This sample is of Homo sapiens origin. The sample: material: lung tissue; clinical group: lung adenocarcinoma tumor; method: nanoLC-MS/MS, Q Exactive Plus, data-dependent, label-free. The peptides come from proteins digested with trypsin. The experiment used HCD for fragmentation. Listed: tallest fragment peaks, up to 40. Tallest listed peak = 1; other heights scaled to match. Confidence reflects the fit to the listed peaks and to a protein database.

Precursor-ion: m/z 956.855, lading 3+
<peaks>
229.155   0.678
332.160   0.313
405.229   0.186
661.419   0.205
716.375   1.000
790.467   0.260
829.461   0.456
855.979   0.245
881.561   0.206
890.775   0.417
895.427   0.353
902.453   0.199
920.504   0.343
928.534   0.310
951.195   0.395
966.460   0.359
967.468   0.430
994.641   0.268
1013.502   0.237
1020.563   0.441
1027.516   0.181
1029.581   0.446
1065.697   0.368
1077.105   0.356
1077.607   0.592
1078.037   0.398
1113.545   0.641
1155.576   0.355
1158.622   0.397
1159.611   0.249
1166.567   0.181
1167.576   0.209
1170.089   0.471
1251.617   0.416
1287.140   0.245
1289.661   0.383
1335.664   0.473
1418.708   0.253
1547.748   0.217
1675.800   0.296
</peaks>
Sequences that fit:
  (ac)-ASKRALVILAKGAEEMETVIPVDVMR (95%)
Modified residues: acetylation on the N-terminus
Calculated mass: 2867.5613 Da
Bond coverage: 13 of 25
Source protein: Parkinson disease protein 7 (PARK7, Q99497)
Species: Homo sapiens
Neutral mass: 2867.543 Da
Order not fixed by the main ion series: A1-I8, G12-A13, P21-D23, V24-R26
Assignments:
<peaks>
229.155   0.678 unassigned
332.160   0.313 unassigned
405.229   0.186 y3
661.419   0.205 b13++
716.375   1.000 y6
790.467   0.260 b15++
829.461   0.456 y7
855.979   0.245 b16++
881.561   0.206 b8
890.775   0.417 unassigned
895.427   0.353 unassigned
902.453   0.199 y16++
920.504   0.343 b17++
928.534   0.310 y8
951.195   0.395 parent-NH3+++
966.460   0.359 unassigned
967.468   0.430 unassigned
994.641   0.268 b9
1013.502   0.237 unassigned
1020.563   0.441 b19++
1027.516   0.181 unassigned
1029.581   0.446 y9
1065.697   0.368 unassigned
1077.105   0.356 b20++
1077.607   0.592 b20++ M+1
1078.037   0.398 unassigned
1113.545   0.641 unassigned
1155.576   0.355 unassigned
1158.622   0.397 y10
1159.611   0.249 unassigned
1166.567   0.181 unassigned
1167.576   0.209 unassigned
1170.089   0.471 unassigned
1251.617   0.416 unassigned
1287.140   0.245 unassigned
1289.661   0.383 y11
1335.664   0.473 unassigned
1418.708   0.253 y12
1547.748   0.217 y13
1675.800   0.296 y15
</peaks>